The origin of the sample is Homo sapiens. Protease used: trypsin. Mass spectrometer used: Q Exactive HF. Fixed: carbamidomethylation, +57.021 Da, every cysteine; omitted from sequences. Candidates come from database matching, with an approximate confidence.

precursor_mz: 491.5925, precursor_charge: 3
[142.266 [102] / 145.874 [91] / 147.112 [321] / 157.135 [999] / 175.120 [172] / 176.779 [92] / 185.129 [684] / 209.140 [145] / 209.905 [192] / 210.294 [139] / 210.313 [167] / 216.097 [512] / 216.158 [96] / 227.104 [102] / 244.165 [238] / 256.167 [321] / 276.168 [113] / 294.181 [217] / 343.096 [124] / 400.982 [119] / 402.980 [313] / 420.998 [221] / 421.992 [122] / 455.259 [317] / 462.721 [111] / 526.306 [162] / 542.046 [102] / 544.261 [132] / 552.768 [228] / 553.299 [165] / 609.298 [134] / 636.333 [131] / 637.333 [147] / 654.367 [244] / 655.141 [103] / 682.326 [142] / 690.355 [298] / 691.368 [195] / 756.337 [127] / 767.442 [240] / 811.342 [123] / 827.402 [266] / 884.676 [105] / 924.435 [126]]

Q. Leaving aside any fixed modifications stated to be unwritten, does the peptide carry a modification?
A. Nope.

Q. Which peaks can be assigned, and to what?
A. y1 +K (147.112), y2 +F (294.181), y5 +TGT (553.299), y6 +H (690.355), y7 +H (827.402), y9(2+) +YN (552.768), y10(2+) +L (609.298), b2 +LA (185.129), b3 +A (256.167), y2-H2O (276.168), y8-NH3 (924.435), y8-NH3(2+) (462.721), y9-NH3(2+) (544.261), a2 (157.135)

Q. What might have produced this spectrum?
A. LAALYNHHTGTFK - 99%

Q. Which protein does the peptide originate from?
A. Cilia- and flagella-associated protein 276 (CFAP276, Q5T5A4), residues 76 to 88.

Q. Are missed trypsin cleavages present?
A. Missed sites: 0.